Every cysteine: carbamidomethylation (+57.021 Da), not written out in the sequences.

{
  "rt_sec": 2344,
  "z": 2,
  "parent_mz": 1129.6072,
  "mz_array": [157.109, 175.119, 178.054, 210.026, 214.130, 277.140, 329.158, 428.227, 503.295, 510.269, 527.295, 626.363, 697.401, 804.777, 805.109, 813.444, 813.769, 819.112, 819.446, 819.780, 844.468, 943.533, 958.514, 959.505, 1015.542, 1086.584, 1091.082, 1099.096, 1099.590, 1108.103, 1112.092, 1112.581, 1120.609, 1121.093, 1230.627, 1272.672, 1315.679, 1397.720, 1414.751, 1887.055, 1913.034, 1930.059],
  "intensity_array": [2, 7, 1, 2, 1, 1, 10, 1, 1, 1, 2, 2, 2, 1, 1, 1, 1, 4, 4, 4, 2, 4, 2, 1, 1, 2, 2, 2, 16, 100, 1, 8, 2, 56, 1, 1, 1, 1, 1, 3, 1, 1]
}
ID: RGDVVVAFNGK[Carbamyl]EVQNVSQLR
Match probability: 0.85
Other candidates: none in contention
Modified residues: carbamylation on K11
Matched intensity: 39%
Bonds covered: 13 of 19
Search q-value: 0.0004
Organism: Candidatus Nitrospira
Residues the ladder does not order: R1-G2, K11-E12, Q14-V16, S17-L19
Fragment annotation: precursor-NH3++ at 1121.093; b3 at 329.158; y1 at 175.119; y8 at 943.533; b6 at 626.363; b8 at 844.468; b7 at 697.401; precursor-H2O++ at 1120.609; b5 at 527.295; b9 at 958.514; y1-H2O at 157.109; y17-NH3 at 1913.034; b12 at 1315.679; y4 at 503.295; y17 at 1930.059; b13-NH3 at 1397.720; b13 at 1414.751; b4 at 428.227; b5-NH3 at 510.269; b10 at 1015.542; b2 at 214.130

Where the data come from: The sample originates from Candidatus Nitrospira inopinata. The proteins were cleaved with trypsin. For these measurements the instrument was Q Exactive HF and fragmentation was done by HCD.